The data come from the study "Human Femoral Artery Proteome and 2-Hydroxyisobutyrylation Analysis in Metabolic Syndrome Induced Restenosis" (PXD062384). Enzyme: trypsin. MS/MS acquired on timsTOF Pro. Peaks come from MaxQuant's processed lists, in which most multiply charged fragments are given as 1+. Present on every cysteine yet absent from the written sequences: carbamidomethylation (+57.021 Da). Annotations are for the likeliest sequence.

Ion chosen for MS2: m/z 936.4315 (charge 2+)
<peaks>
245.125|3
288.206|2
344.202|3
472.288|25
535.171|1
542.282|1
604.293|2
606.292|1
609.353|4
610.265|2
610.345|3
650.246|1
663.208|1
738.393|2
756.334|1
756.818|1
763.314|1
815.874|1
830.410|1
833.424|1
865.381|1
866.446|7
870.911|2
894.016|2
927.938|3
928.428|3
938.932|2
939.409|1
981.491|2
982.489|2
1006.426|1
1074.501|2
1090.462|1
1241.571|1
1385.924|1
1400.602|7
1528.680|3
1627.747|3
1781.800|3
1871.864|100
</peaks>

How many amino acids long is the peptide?
Number of residues: 15.

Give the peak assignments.
y(2) = 288.21, b(3) = 344.20, y(4) = 472.29, CMQD internal = 535.17, y(5) = 609.35, y(6) = 738.39, y(12)-NH3(2+) = 756.33, y(7) = 866.45, y(14)(2+) = 870.91, precursor-NH3(2+) = 927.94, y(8) = 981.49, y(8) isotope = 982.49, b(8) = 1006.43, b(11) = 1400.60, y(12) = 1528.68, y(13) = 1627.75, precursor = 1871.86

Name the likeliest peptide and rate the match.
- MLVQCMQDQEHPSIR | 0.99

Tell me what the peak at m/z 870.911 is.
The peak at m/z 870.911 is y(14)(2+): the last 14 residues (LVQCMQDQEHPSIR), charge 2+.

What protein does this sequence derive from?
Importin-5 (IPO5, O00410), residues 176 to 190.